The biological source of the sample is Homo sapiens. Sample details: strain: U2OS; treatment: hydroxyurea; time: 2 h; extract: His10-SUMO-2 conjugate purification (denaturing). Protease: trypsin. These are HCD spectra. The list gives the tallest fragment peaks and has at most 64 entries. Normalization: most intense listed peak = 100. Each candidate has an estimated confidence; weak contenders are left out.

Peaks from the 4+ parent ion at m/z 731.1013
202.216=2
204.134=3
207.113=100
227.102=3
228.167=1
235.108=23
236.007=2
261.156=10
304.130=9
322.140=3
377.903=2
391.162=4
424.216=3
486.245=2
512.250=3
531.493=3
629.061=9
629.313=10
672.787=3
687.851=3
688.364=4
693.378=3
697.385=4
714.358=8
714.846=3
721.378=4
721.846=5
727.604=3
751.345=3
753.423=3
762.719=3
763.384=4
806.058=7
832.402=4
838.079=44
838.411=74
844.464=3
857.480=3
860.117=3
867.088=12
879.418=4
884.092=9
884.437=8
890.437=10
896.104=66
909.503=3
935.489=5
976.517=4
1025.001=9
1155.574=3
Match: SFSSPENFQRQAVMNSALRQMSYGGK picked at isotope +1
Confidence in the match: moderate
Also possible: SFSSPEN[+0.9840]FQRQAVMNSALRQMSYGGK, very low; SFSSPENFQRQ[+0.9840]AVMNSALRQMSYGGK, very low; SFSSPENFQ[+0.9840]RQAVMNSALRQMSYGGK, very low
Taxon: Homo sapiens
Fragment annotation, taking the likeliest candidate:
207.113  a2
838.411  y22^3 M+1
896.104  y24^3
838.079  y22^3
235.108  b2
867.088  y23^3
261.156  y3
304.130  b3-H2O
721.846  y13^2
391.162  b4-H2O
227.102  int(PE)
322.140  b3
204.134  y2
762.719  y20^3
424.216  y4